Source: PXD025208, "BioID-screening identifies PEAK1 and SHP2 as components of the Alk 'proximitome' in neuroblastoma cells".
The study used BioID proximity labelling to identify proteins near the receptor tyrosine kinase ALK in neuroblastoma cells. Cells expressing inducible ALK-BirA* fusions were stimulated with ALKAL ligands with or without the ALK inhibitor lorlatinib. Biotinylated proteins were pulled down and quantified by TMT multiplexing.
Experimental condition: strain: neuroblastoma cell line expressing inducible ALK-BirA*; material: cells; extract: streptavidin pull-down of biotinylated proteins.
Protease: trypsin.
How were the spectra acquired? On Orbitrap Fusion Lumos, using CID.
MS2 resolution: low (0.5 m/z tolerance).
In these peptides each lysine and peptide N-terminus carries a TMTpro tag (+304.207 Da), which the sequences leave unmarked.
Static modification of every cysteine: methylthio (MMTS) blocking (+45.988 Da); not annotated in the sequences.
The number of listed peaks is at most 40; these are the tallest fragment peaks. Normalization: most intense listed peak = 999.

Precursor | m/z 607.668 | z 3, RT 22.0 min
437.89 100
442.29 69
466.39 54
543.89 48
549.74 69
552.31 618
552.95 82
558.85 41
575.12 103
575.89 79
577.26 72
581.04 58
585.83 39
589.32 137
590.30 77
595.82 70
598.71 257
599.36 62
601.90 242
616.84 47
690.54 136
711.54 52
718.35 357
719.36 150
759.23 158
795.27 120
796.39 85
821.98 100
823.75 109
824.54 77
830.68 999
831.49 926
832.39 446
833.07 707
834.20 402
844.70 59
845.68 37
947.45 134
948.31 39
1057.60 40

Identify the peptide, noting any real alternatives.
HKGGDSSSGPQR
Match probability: 99%

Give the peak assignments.
y7 = 718.35, y10 = 947.45, y11(2+) = 690.54, b1 = 442.29, b2(2+) = 437.89, b5(2+) = 552.31, b6(2+) = 595.82, b9(2+) = 711.54, b11(2+) = 823.75, prec-H2O(3+) = 601.90, y7 13C = 719.36, y10 13C = 948.31

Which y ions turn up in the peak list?
y7, y10 and y11.